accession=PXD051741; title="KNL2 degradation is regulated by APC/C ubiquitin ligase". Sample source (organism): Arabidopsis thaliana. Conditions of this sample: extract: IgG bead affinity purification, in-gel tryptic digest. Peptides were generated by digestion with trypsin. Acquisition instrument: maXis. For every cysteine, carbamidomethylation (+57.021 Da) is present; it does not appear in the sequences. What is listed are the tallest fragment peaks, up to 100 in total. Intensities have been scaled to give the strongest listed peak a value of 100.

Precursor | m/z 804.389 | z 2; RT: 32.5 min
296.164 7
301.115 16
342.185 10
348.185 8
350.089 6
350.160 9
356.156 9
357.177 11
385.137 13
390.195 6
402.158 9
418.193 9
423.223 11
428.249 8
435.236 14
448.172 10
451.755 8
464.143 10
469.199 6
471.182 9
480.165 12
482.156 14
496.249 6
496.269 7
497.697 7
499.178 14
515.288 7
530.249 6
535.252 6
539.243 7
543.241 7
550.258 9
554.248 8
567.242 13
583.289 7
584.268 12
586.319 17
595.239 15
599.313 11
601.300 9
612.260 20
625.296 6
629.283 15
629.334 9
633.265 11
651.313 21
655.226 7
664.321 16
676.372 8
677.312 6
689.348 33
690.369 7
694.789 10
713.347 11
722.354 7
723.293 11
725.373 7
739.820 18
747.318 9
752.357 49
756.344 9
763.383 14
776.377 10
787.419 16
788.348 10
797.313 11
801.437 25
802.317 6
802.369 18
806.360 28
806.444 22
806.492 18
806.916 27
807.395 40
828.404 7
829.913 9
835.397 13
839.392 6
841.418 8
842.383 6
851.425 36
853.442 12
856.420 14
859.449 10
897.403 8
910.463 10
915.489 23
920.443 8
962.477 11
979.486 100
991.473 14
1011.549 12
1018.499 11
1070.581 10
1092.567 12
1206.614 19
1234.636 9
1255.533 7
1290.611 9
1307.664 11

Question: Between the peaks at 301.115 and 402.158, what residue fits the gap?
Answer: Gap 101.043: threonine (T), residue mass 101.048.

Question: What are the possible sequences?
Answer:
* NGETNIQVTTDLM(ox)R	firm

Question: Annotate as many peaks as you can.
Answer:
301.12  b3
385.14  b4-NH3
402.16  b4
435.24  y3
499.18  b5-NH3
550.26  y4
612.26  b6-NH3
629.28  b6
651.31  y5
752.36  y6
839.39  b8-NH3
851.43  y7
856.42  b8
915.49  y8-CH4SO
962.48  y8-NH3
979.49  y8
1092.57  y9
1206.61  y10
1290.61  y11-NH3
1307.66  y11

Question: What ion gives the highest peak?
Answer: The ion at m/z 979.486 is y8, corresponding to the last 8 residues (QVTTDLMR), charge 1+.

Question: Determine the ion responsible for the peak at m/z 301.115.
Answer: The peak at m/z 301.115 is assigned to b3, which represents the first 3 residues (NGE), charge 1+.

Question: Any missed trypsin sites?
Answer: No, none.

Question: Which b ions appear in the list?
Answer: b3, b4, b6 and b8.